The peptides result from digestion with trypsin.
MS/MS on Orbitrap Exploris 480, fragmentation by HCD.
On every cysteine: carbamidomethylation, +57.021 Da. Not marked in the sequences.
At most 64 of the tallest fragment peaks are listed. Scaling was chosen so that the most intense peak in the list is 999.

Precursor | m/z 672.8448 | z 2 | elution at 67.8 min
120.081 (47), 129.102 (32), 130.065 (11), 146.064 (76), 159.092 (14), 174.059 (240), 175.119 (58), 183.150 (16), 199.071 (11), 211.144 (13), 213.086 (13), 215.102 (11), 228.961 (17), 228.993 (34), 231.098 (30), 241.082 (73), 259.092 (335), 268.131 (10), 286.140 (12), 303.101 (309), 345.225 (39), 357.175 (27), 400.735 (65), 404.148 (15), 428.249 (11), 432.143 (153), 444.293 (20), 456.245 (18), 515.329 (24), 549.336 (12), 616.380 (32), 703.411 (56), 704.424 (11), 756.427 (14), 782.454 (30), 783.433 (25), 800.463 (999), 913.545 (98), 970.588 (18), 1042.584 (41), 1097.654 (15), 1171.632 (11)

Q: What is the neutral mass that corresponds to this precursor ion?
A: Using (m/z − 1.00728) × 2, the mass is 1343.675 Da.

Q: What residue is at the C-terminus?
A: Arginine, written R.

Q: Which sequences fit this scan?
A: (ac)-MEELPSTAVGIR
Certainty: 99%
Could also be: none close

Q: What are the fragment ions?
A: y1 = 175.119, y3 = 345.225, y4 = 444.293, y5 = 515.329, y6 = 616.380, y7 = 703.411, y8 = 800.463, y8^2 = 400.735, y9 = 913.545, y10 = 1042.584, y11 = 1171.632, b1 = 174.059, b2 = 303.101, b3 = 432.143, y8-18 = 782.454, y8-17 = 783.433, a1 = 146.064, a3 = 404.148, internal LP-28 = 183.150, internal LP = 211.144, internal EE-28 = 231.098, internal EE-18 = 241.082, internal EE = 259.092, internal PST-18 = 268.131, internal PST = 286.140, internal PSTA = 357.175, internal PSTAV = 456.245

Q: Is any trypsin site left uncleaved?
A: It has none.